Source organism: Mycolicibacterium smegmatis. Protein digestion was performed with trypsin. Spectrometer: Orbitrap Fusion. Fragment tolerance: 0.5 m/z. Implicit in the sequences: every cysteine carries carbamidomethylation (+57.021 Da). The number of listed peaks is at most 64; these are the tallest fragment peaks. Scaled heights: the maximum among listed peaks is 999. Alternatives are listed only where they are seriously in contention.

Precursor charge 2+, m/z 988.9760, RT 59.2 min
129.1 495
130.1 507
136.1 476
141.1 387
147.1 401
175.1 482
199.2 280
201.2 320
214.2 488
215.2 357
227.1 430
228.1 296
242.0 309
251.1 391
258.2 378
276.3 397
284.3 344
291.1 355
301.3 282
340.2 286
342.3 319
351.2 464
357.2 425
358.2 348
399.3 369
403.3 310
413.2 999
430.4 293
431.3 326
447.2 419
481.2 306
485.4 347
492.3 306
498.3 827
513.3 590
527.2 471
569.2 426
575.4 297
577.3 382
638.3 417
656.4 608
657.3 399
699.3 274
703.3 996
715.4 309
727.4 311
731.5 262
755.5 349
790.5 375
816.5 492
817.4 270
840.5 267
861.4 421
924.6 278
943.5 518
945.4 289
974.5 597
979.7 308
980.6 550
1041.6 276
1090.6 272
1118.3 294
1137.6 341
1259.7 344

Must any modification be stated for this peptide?
None.

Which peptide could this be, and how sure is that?
PEGEAATAIYIASPEGDTGK 99%

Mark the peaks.
129.1 is y1-H2O | 136.1 is imm(Y) | 147.1 is y1 | 199.2 is a2 | 227.1 is b2 | 413.2 is b4 | 638.3 is b7-H2O | 656.4 is b7 | 699.3 is a8 | 703.3 is y7 | 727.4 is b8 | 790.5 is y8 | 840.5 is b9 | 861.4 is y9 | 974.5 is y10 | 979.7 is prec-H2O(2+) | 1137.6 is y11